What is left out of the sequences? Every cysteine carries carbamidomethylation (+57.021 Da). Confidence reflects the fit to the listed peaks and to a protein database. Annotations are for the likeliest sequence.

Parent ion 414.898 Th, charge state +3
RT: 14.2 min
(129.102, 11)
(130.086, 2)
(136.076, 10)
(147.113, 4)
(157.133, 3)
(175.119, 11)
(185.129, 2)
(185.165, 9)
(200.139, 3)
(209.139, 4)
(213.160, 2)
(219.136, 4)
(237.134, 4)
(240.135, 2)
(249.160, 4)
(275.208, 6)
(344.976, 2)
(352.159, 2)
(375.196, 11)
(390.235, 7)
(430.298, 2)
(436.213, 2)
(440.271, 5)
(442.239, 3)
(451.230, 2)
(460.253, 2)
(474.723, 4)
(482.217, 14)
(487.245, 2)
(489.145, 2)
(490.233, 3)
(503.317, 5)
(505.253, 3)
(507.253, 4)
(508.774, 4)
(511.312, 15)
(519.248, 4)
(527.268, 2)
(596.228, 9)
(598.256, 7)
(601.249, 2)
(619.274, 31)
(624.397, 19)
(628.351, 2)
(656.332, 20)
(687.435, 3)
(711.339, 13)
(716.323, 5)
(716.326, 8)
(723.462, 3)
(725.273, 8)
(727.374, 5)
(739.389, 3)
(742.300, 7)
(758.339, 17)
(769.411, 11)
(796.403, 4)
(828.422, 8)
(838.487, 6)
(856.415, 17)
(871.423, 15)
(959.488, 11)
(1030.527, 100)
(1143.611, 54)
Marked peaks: y1 +R = 175.119, y3 +AE = 375.196, y5 +ED = 619.274, y8 +ALR = 959.488, y9 +A = 1030.527, y10 +L = 1143.611, b2 +VL = 213.160, y6-NH3 = 758.339, y7-NH3 = 871.423, y7-NH3^2 = 436.213, y9-NH3^2 = 507.253, a2 = 185.165, int. LA-CO = 157.133, int. LA = 185.129
Peptide: VLAALREDAER (prob. 99%)
Mods: none
Molecular formula: C52H91N17O18
Matched intensity: 47%
Cleavages seen: 6 of 10
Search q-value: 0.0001
Measured neutral mass: 1241.672 Da
Residues the ladder does not order: A4-R6, E7-D8, A9-E10
Probable second peptide in the scan: HVDEDEKLALLDKK [z=4] - y1 = 147.113, b2 = 237.134, y2 = 275.208, b3 = 352.159, y3 = 390.235, y4 = 503.317, b5 = 596.228, y6 = 687.435, b6 = 725.273

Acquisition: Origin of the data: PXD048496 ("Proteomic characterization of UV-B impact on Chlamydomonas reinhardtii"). Species sampled: Chlamydomonas reinhardtii. Cells disrupted with glass beads; membrane-enriched pellet solubilized in SDS/Laemmli, stacked in NuPAGE gel, in-gel trypsin digestion; nanoLC-MS/MS on a C18 column with 120-min gradient, Q Exactive HF, label-free. Experimental condition: material: cells, membrane-enriched pellet; treatment: control (UV-B blocked); time: 16 h; medium: High Salt Medium. The proteins underwent trypsin digestion. The measurements were made on Q Exactive HF.